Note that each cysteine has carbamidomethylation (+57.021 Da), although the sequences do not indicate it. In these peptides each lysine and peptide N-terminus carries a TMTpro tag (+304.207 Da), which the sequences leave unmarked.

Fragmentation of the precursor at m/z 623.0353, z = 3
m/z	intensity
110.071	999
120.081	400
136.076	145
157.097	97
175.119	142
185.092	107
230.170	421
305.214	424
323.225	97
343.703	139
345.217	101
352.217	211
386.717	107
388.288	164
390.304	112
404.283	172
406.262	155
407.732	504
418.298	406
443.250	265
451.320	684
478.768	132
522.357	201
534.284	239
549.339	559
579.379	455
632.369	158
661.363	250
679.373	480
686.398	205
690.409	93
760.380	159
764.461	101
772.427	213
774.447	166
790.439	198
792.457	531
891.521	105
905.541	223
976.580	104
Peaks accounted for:
451.320 y1+ +K
522.357 y2+ +A
579.379 y3+ +G
891.521 y6+ +PSQ
406.262 b1+ +T
679.373 b3+ +WS
792.457 b4+ +L
905.541 b5+ +L
976.580 b6+ +A
690.409 y4-NH3+
661.363 b3-H2O+
774.447 b4-H2O+
764.461 a4+
305.214 tag ion
First choice: TWSLLAPSQGAK
Conf.: 0.99
Monoisotopic mass: 1866.0860 Da
Share of listed intensity explained: 38%
Bond coverage: 8 of 11
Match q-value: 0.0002
Protein match: Multiple epidermal growth factor-like domains protein 8 (MEGF8, Q7Z7M0)
Protein positions: 1714-1725
Measured neutral mass: 1866.084 Da
Order not fixed by the main ion series: W2-S3, P7-Q9

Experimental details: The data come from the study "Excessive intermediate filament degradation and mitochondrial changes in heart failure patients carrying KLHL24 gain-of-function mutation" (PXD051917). The biological material was derived from Homo sapiens. The enzyme used for digestion was trypsin. MS instrument: Orbitrap Exploris 480 | fragmentation: HCD.